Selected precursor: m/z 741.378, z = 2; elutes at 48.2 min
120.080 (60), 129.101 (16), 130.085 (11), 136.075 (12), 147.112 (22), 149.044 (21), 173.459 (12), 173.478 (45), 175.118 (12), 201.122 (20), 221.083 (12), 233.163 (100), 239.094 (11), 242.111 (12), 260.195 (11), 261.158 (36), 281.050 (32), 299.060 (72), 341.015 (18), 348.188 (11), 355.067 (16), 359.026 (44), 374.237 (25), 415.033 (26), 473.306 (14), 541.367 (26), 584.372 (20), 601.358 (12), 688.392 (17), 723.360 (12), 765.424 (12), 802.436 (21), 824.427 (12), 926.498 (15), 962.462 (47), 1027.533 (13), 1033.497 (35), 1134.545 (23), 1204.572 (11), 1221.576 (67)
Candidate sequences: {"FLSTAC(+57.02)NSQVNLK": 0.99}
Mods: carbamidomethylation on C6; Matched intensity: 54%; Bond coverage: 11 of 12; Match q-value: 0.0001; Order not fixed by the main ion series: F1-L2
What each peak is: immonium F (120.080) | y1-18 (129.101) | y1-17 (130.085) | y1 (147.112) | int. LS (201.122) | a2 (233.163) | y2 (260.195) | b2 (261.158) | b3 (348.188) | y3 (374.237) | y4 (473.306) | y5 (601.358) | y6 (688.392) | y7 (802.436) | y8 (962.462) | y9 (1033.497) | y10 (1134.545) | y11 (1221.576)

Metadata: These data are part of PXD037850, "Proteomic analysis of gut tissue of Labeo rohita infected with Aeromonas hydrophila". Species sampled: Labeo rohita. Conditions of this sample: material: intestine tissue; treatment: vehicle (PBS injection); time: 48 hours post infection. Peptides were generated by digestion with trypsin. Fragmentation was carried out by HCD, with Orbitrap Fusion as the instrument.